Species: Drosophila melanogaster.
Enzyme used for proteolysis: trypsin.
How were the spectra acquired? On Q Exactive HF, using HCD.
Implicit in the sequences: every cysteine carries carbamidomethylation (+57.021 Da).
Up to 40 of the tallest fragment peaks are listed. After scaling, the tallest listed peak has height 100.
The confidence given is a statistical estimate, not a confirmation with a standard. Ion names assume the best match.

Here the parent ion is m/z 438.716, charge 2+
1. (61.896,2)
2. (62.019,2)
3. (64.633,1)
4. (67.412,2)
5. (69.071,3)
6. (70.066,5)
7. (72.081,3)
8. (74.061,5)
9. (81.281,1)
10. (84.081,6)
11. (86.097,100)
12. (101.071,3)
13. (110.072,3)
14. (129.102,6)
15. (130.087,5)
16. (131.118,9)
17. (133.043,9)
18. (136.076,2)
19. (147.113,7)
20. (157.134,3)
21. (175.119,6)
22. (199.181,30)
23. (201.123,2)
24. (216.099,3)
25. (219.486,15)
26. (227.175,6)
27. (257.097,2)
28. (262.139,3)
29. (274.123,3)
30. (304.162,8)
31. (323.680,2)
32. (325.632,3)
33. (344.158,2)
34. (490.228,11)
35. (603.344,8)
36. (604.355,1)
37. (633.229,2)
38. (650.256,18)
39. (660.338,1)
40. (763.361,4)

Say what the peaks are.
mz,ion
175.119,y(1)
304.162,y(2)
490.228,y(4)
650.256,y(5)
325.632,y(5)++
227.175,b(2)
633.229,y(5)-NH3
199.181,a(2)
274.123,internal LC
86.097,imm L/I
133.043,imm C(cam)

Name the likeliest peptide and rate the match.
LLCGEER - 95%

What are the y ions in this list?
y1, y2, y4 and y5.

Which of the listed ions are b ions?
b2.